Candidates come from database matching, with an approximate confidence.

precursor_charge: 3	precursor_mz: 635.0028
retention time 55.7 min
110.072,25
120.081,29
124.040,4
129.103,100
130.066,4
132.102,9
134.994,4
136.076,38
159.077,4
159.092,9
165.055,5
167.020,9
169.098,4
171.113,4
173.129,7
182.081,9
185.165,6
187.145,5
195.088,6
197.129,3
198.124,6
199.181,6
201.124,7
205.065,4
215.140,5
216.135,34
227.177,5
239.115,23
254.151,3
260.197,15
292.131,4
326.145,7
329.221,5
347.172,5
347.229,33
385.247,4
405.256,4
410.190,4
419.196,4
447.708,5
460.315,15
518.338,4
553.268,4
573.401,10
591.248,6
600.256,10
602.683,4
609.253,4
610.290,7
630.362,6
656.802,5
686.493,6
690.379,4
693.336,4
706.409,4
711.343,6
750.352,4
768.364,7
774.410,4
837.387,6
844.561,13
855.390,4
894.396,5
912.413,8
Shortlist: {"THSLGGGTGSGM(ox)GTLLISKI": "50%", "THSLGGGTGSGM(ox)GTLLLSKI": "50%"}
I/L variants: identical fragment masses.
Precursor neutral mass: 1901.987 Da
Peak labels (first sequence):
- 110.072: immonium H
- 132.102: y1
- 159.077: internal GT
- 171.113: internal LG
- 173.129: internal SL-CO
- 187.145: internal TL-CO
- 197.129: internal TL-H2O
- 198.124: internal SK-H2O
- 199.181: internal LL-CO
- 201.124: internal SL
- 205.065: internal GM(ox)
- 215.140: internal TL
- 216.135: internal SK
- 227.177: internal LL
- 239.115: b2
- 260.197: y2
- 326.145: b3
- 329.221: y3-H2O
- 347.172: b8-H2O 2+
- 347.229: y3
- 385.247: internal GTLL
- 419.196: b10-H2O 2+
- 447.708: b11-H2O 2+
- 460.315: y4
- 553.268: b6
- 573.401: y5
- 600.256: b14-H2O 2+
- 609.253: b14 2+
- 610.290: b7
- 656.802: b15-H2O 2+
- 686.493: y6
- 693.336: b8-H2O
- 711.343: b8
- 750.352: b9-H2O
- 768.364: b9
- 837.387: b10-H2O
- 844.561: y8
- 855.390: b10
- 894.396: b11-H2O
- 912.413: b11

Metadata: Organisms in this study: Escherichia coli and Homo sapiens. The sample: strain: A549; material: cells. No digest: the peptides were measured without adding a protease. Instrument: Orbitrap Exploris 480 (fragmentation by HCD).